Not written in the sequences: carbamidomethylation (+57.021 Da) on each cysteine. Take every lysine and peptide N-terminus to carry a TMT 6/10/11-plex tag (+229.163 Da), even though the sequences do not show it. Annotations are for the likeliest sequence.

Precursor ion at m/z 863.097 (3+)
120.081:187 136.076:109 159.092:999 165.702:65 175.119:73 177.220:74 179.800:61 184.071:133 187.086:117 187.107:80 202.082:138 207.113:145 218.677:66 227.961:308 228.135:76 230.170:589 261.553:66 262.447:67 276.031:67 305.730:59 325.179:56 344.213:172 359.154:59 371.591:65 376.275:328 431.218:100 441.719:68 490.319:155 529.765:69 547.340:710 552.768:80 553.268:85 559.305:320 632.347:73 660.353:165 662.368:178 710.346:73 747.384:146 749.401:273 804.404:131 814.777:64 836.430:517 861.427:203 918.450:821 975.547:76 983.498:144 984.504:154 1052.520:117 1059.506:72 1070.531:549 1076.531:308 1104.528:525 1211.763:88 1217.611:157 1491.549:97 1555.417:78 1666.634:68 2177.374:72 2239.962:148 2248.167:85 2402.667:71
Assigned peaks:
376.275  y1 +K
490.319  y2 +N
547.340  y3 +G
662.368  y4 +D
749.401  y5 +S
836.430  y6 +S
983.498  y7 +F
1070.531  y8 +S
344.213  b1 +N
559.305  b3 +SQ
660.353  b4 +T
747.384  b5 +S
804.404  b6 +G
861.427  b7 +G
918.450  b8 +G
1104.528  b9 +W
1217.611  b10 +I
1052.520  y8-H2O
1076.531  a9
184.071  int(NS-H2O)
187.107  int(SV)
202.082  int(NS)
228.135  int(IN)
120.081  immonium F
159.092  immonium W
230.170  tag ion
984.504  y7 iso1
Potential peptides:
  NSQTSGGGWINSVSFSSDGNK (very high)
Formula: C104[13C]8H173N29[15N]2O39 | Matched intensity: 74% | Bonds covered: 17 of 20 | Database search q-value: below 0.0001 | Protein match: Actin-related protein 2/3 complex subunit (Arpc1, O97182) | Species: Drosophila melanogaster | Measured neutral mass: 2586.269 Da

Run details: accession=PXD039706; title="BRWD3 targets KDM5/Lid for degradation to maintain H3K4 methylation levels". This one is from Drosophila melanogaster. The sample: material: embryos; time: 18-24 h after egg laying; extract: anti-HA immunoprecipitation; mixed conditions: BRWD3-HA IP and Oregon-R control IP, 3 replicates each. The protease used was trypsin. The instrument in this experiment was Orbitrap Fusion; ions were fragmented by HCD.